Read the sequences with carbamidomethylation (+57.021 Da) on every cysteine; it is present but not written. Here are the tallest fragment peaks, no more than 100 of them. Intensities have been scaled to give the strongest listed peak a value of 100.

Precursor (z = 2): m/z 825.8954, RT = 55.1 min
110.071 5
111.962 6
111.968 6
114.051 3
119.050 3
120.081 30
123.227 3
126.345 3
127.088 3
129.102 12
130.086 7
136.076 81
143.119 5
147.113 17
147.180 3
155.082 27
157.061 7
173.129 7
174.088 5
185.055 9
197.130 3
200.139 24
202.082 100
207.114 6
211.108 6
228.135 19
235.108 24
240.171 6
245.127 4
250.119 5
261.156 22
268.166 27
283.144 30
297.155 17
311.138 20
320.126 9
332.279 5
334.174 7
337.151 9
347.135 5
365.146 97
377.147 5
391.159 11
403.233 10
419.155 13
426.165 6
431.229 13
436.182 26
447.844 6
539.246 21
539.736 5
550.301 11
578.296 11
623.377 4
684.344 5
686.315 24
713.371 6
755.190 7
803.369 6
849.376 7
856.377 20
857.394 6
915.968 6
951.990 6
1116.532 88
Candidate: SNYAVPGLYFYDNK, probability 0.99
PTMs: none; Chemical formula: C78H107N17O23; Monoisotopic mass: 1649.7726 Da; Mass error: +2.2 ppm; Matched intensity: 74%; Backbone bonds with an ion: 9 of 13; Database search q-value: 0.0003; Protein match: Glucose-1-phosphate thymidylyltransferase (rfbA, S6A2J2); Residues the ladder does not order: S1-N2, P6-L8, Y11-D12
Ions assigned: {"120.081": "imm. F", "127.088": "internal-PG-CO", "129.102": "y1-H2O", "130.086": "y1-NH3", "136.076": "imm. Y", "147.113": "y1", "155.082": "internal-PG", "174.088": "a2", "185.055": "b2-NH3", "197.130": "internal-VP", "202.082": "b2", "207.114": "internal-YA-CO", "235.108": "internal-YA", "261.156": "y2", "268.166": "internal-AVP", "283.144": "internal-YF-CO", "311.138": "internal-YF", "334.174": "internal-YAV", "337.151": "a3", "347.135": "b3-H2O", "365.146": "b3", "419.155": "b4-NH3", "426.165": "internal-FYD", "431.229": "internal-YAVP", "436.182": "b4", "539.246": "y4", "578.296": "internal-PGLYF", "686.315": "y5", "849.376": "y6", "1116.532": "y9"}

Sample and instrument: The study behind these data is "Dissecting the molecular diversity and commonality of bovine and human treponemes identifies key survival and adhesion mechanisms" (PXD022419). The sample: organism: Treponema pedis; material: cell pellet. Peptides were generated by digestion with trypsin. Acquired on Q Exactive.